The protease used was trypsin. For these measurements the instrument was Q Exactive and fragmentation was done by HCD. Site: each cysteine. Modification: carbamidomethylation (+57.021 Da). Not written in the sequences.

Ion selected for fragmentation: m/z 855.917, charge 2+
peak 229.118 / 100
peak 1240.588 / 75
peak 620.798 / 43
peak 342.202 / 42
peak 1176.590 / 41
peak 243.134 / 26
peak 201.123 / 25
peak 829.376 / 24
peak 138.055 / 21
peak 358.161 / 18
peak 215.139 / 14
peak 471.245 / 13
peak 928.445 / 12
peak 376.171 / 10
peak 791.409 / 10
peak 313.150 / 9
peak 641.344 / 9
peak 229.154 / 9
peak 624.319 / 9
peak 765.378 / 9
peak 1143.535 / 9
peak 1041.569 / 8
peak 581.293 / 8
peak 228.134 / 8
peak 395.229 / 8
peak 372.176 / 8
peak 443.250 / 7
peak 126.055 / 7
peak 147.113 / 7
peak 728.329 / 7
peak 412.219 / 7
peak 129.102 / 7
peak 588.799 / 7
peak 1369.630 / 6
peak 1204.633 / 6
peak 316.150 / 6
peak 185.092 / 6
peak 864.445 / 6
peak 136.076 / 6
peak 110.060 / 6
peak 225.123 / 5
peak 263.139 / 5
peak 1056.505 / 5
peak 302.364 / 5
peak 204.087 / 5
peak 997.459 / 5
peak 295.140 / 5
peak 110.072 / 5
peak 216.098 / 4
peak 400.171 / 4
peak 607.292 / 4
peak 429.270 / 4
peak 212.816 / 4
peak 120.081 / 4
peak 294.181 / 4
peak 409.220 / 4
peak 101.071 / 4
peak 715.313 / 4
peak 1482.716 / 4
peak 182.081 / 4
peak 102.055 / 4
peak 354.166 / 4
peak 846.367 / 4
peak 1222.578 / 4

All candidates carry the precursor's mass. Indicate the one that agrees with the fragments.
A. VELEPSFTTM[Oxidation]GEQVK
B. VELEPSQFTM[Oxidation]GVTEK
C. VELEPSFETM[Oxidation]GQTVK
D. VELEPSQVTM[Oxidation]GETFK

D, sequence VELEPSQVTM[Oxidation]GETFK. Compare the matched b and y ions: 10 for A, 11 for B, 10 for C and 16 for D.

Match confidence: near certain, 99%
Labelled peaks: y1 = 147.113, y2 = 294.181, y3 = 395.229, y5 = 581.293, y6 = 728.329, y7 = 829.376, y8 = 928.445, y9 = 1056.505, y10 = 1143.535, y11 = 1240.588, y11^2 = 620.798, y12 = 1369.630, y13 = 1482.716, b2 = 229.118, b3 = 342.202, b4 = 471.245, y1-H2O = 129.102, y11-CH4SO = 1176.590, y11-H2O = 1222.578, y11-CH4SO^2 = 588.799, b7-H2O = 765.378, b8-H2O = 864.445, a2 = 201.123, a4 = 443.250, internal PS = 185.092, internal EL-CO = 215.139, internal SQ = 216.098, internal EL-H2O = 225.123, internal QV = 228.134, internal EL = 243.134, internal PSQ-H2O = 295.140, internal PSQ = 313.150, internal ELE-H2O = 354.166, internal ELE = 372.176, internal PSQV = 412.219, Imm-Q = 101.071, Imm-E = 102.055, Imm-F = 120.081